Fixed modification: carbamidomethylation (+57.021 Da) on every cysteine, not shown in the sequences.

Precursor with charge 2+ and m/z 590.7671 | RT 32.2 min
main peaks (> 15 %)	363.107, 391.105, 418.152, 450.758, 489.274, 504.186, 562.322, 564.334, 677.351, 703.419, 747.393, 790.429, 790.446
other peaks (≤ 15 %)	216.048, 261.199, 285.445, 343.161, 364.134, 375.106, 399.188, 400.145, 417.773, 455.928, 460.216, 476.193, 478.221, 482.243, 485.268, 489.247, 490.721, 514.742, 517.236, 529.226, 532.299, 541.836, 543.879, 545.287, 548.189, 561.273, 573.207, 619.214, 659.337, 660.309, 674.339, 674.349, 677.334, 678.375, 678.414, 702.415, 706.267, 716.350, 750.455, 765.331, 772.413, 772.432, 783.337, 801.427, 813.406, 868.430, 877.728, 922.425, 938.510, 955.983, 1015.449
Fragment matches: 562.322 -> y5, 677.351 -> y6 +D, 790.429 -> y7 +I, 391.105 -> b2 +Y(ph)F, 504.186 -> b3 +I, 619.214 -> b4 +D, 545.287 -> y5-NH3, 659.337 -> y6-H2O, 660.309 -> y6-NH3, 772.413 -> y7-H2O, 363.107 -> a2, 476.193 -> a3
Possible identities:
#1 Y(ph)FIDSTNLK (probable, 90%)
Molecular formula: C51H78N11O19P; Calculated monoisotopic mass: 1179.5213 Da; Precursor mass error: -1.4 ppm; Explained intensity: 41%; Bond coverage: 3 of 8; Protein match: Zinc finger protein 593 (ZNF593, O00488); Position in protein: 69-77; Residues the ladder does not order: Y1-F2, S5-K9

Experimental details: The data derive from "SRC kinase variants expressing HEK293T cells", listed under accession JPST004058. Species: Homo sapiens. The sample: strain: HEK293T; material: cell lysate; extract: TiO2 phosphopeptide enrichment. Protein digestion was performed with trypsin.